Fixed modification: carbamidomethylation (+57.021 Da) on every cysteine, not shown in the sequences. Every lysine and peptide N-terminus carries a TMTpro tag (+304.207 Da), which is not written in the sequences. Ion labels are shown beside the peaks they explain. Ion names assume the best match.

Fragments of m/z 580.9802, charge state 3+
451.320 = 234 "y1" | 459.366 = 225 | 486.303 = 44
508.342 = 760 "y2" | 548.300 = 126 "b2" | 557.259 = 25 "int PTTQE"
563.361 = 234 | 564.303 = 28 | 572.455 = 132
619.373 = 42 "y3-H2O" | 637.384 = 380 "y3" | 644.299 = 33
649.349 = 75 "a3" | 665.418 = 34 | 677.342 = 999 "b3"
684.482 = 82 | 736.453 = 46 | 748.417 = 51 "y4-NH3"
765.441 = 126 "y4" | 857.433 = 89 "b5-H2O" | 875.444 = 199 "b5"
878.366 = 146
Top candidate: NEEPTTQEGK - 0.99
PTMs: only the fixed ones
Theoretical neutral mass: 1739.9187 Da
Share of listed intensity explained: 76%
Backbone bonds with an ion: 7 of 9
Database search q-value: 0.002
Taxon: Homo sapiens
Neutral mass: 1739.919 Da

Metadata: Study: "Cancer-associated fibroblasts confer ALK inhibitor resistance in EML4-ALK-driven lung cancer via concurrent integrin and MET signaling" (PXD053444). Derived from Homo sapiens. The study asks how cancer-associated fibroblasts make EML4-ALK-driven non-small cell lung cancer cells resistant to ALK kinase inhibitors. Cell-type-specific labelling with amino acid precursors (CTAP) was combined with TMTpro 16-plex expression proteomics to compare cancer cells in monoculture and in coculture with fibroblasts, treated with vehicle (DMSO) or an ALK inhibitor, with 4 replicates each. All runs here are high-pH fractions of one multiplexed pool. Sample conditions: run type: fraction series; extract: whole proteome (no phospho-enrichment); tmt channels: vehicle (DMSO) or ALK inhibitor (AL1), monoculture or coculture with fibroblasts, 4 replicates each; fraction: 04. The protein sample was treated with trypsin for digestion. The spectra were recorded on Q Exactive.